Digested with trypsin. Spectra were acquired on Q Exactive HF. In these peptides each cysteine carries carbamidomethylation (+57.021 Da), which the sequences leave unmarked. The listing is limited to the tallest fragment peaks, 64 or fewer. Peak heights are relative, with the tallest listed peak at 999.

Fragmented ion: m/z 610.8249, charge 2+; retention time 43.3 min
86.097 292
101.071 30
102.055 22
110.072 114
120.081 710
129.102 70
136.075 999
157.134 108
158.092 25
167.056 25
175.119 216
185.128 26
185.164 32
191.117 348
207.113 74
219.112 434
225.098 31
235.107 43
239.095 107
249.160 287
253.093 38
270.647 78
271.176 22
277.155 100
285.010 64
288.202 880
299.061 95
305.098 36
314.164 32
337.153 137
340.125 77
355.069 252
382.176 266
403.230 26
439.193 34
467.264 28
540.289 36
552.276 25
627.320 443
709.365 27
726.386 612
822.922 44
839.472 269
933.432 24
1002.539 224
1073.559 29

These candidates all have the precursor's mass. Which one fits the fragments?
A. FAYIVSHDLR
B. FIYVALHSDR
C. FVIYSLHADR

Answer: A
Matched b and y ions stand at 11 for A, 4 for B and 2 for C.

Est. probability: 0.99
Peak identities: 175.119 y1; 288.202 y2; 403.230 y3; 540.289 y4; 627.320 y5; 314.164 y5 2+; 726.386 y6; 839.472 y7; 1002.539 y8; 219.112 b2; 382.176 b3; 158.092 y1-NH3; 271.176 y2-NH3; 709.365 y6-NH3; 191.117 a2; 207.113 internal AY-CO; 225.098 internal SH; 235.107 internal AY; 249.160 internal YI-CO; 253.093 internal HD; 277.155 internal YI; 340.125 internal SHD; 439.193 internal VSHD; 86.097 immonium L/I; 110.072 immonium H; 120.081 immonium F; 136.075 immonium Y